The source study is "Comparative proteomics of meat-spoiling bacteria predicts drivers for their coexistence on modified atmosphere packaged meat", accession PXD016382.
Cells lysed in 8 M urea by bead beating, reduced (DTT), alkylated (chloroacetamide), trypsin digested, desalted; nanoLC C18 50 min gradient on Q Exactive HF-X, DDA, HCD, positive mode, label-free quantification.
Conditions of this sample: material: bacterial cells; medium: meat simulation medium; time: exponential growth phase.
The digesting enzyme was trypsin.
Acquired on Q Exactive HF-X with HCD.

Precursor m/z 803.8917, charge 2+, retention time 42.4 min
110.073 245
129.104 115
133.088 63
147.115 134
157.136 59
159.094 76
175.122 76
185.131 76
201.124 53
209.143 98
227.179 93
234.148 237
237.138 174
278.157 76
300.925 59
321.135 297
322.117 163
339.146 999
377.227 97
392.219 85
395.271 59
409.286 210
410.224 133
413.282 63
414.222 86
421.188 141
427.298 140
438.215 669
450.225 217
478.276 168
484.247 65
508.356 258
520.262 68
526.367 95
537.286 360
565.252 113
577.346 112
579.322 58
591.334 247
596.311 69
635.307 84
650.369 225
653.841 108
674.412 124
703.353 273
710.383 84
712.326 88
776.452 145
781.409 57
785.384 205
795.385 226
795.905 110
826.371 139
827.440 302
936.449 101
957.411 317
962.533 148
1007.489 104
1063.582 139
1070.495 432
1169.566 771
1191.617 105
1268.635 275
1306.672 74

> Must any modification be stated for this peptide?
Negative.

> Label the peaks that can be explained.
147.115 -> y1 | 234.148 -> y2 | 450.225 -> y4 | 565.252 -> y5 | 712.326 -> y6 | 826.371 -> y7 | 957.411 -> y8 | 1070.495 -> y9 | 1169.566 -> y10 | 1268.635 -> y11 | 703.353 -> y12++ | 339.146 -> b3 | 438.215 -> b4 | 537.286 -> b5 | 650.369 -> b6 | 781.409 -> b7 | 129.104 -> y1-H2O | 321.135 -> b3-H2O | 322.117 -> b3-NH3 | 421.188 -> b4-NH3 | 520.262 -> b5-NH3 | 795.385 -> precursor-NH3++ | 209.143 -> int HV-CO | 237.138 -> int HV | 110.073 -> immonium H

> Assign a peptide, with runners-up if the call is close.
{"SNHVVIMNFDSESK": "almost certain"}
Likely interfering peptide: TSINETWGKPAFTR (2+), giving 175.122 -> y1 | 591.334 -> y5 | 776.452 -> y7 | 962.533 -> y8 | 1063.582 -> y9 | 1306.672 -> y11